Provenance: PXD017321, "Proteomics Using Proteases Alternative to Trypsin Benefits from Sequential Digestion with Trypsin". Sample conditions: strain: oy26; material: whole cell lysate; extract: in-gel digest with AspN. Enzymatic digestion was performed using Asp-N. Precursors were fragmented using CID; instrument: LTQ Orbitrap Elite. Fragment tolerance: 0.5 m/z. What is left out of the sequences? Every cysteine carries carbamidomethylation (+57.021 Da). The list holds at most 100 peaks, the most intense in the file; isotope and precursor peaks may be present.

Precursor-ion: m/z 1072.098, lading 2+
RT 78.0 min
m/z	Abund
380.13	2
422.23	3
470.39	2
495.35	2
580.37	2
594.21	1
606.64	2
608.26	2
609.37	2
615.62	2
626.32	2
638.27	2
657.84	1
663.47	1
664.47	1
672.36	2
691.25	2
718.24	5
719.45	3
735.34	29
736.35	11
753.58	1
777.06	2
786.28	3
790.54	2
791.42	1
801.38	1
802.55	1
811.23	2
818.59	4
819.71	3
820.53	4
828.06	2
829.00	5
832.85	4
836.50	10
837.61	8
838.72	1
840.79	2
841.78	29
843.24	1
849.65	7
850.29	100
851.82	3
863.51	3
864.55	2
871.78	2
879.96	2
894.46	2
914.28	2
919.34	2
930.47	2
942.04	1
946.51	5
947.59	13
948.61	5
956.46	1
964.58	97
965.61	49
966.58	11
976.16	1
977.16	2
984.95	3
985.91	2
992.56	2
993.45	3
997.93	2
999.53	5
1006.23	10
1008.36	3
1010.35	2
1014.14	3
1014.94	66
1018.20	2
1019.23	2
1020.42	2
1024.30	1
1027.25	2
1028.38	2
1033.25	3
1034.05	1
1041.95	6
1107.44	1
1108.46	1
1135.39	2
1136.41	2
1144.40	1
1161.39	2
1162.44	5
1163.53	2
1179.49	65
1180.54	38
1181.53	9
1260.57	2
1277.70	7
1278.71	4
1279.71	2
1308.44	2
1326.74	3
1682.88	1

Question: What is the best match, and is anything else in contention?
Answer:
#1 DSIEPPARPTDKPLRLPLQ 99%

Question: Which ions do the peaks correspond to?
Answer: y(15)^2+ at 850.29, y(8) at 964.58, y(18)^2+ at 1014.94, b(11) at 1179.49, y(8) isotope at 965.61, y(8)-NH3 at 947.59, y(7) at 836.50, y(11) at 1277.70, b(11)-NH3 at 1162.44, y(8)-NH3 isotope at 948.61, y(11) isotope at 1278.71, y(5)-H2O at 608.26, b(11)-NH3 isotope at 1163.53

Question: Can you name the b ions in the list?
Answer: b11.

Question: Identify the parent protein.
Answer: Elongation factor 1-alpha-A (tef101, P0CT53), residues 231 to 249 (shared; other genes: 1).

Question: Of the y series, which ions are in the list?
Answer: y7, y8, y11, y15 and y18.

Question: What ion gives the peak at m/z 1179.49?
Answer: The identity of the m/z 1179.49 peak is b(11): the first 11 residues (DSIEPPARPTD), charge 1+.